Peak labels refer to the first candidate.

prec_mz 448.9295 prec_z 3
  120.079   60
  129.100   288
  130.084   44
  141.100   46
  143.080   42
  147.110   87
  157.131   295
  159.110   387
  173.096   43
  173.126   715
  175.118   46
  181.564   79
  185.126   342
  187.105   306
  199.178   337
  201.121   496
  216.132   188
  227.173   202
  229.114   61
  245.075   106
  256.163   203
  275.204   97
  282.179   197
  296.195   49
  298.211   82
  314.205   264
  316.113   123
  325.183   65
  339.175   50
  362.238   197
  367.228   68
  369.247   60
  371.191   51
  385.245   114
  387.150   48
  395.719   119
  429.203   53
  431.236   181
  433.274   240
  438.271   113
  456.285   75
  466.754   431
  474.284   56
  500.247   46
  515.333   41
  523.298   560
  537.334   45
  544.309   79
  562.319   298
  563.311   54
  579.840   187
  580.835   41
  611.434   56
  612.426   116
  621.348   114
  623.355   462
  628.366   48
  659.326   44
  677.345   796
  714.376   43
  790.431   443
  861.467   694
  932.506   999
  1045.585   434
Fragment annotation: 147.110 [y1]; 275.204 [y2]; 362.238 [y3]; 433.274 [y4]; 562.319 [y5]; 677.345 [y6]; 339.175 [y6(2+)]; 790.431 [y7]; 395.719 [y7(2+)]; 861.467 [y8]; 431.236 [y8(2+)]; 932.506 [y9]; 466.754 [y9(2+)]; 1045.585 [y10]; 523.298 [y10(2+)]; 579.840 [y11(2+)]; 623.355 [y12(2+)]; 187.105 [b2]; 130.084 [y1-17]; 544.309 [y5-18]; 659.326 [y6-18]; 282.179 [b3-18]; 537.334 [b6-18]; 159.110 [a2]; 143.080 [int. AA]; 157.131 [int. LA-28]; 185.126 [int. LA]; 199.178 [int. IL-28]; 201.121 [int. SI]; 216.132 [int. SK]; 227.173 [int. IL]; 245.075 [int. DE]; 256.163 [int. LAA]; 296.195 [int. SIL-18]; 298.211 [int. ILA]; 314.205 [int. SIL]; 316.113 [int. DEA]; 369.247 [int. ILAA]; 371.191 [int. AAID]; 385.245 [int. SILA]
Candidate: VSILAAIDEASKK, probability 0.99
PTMs: none
Formula: C59H105N15O20
Error: +0.5 ppm
Backbone bonds with an ion: 12 of 12
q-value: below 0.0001
Protein match: Apolipoprotein A-I (APOA1, P15497)
Residues whose order the peaks leave open: none

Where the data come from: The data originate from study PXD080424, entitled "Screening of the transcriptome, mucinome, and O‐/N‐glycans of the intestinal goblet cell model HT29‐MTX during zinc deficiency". organism=Homo sapiens. Digestion: trypsin. Setup: Orbitrap Eclipse, HCD.